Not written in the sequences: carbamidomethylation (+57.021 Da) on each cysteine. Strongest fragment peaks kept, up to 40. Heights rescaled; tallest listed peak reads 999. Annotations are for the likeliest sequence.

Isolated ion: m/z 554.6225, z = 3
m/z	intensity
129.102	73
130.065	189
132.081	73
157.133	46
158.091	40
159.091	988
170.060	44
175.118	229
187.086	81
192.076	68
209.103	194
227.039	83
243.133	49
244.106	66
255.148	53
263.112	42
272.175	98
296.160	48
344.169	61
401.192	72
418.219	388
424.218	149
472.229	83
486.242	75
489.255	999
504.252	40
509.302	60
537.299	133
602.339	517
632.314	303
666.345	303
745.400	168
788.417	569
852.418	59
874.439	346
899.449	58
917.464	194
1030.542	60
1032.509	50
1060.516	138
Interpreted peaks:
y4: 489.255
imm. W: 159.091
y6: 788.417
y5: 602.339
y3: 418.219
b8: 874.439
internal-PPTQLE: 666.345
b6: 632.314
y1: 175.118
y7: 917.464
b2: 209.103
b7: 745.400
internal-PPTQ: 424.218
b9: 1060.516
internal-PPTQL: 537.299
y4-NH3: 472.229
b5-H2O: 486.242
y3-NH3: 401.192
internal-GW: 244.106
y2-NH3: 344.169
y8: 1030.542
y7-H2O: 899.449
internal-LE: 243.133
internal-PPT: 296.160
y1-NH3: 158.091
b5: 504.252
Possible identities:
  AHPPTQLEWLAGWR - 99%
Mods: none
Calculated monoisotopic mass: 1660.8474 Da
Explained intensity: 86%
Source protein: Unconventional myosin-XVB (MYO15B, Q96JP2)
Protein positions: 1690-1703
Precursor neutral mass: 1660.846 Da

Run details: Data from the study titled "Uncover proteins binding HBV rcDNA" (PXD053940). Sample origin: Homo sapiens. Sample details: strain: HepG2-NTCP-K7; material: cell extract; time: 5 min; extract: streptavidin bead pull-down, urea elution. Enzyme: trypsin. Note that the data were acquired on Orbitrap Exploris 480 with HCD fragmentation.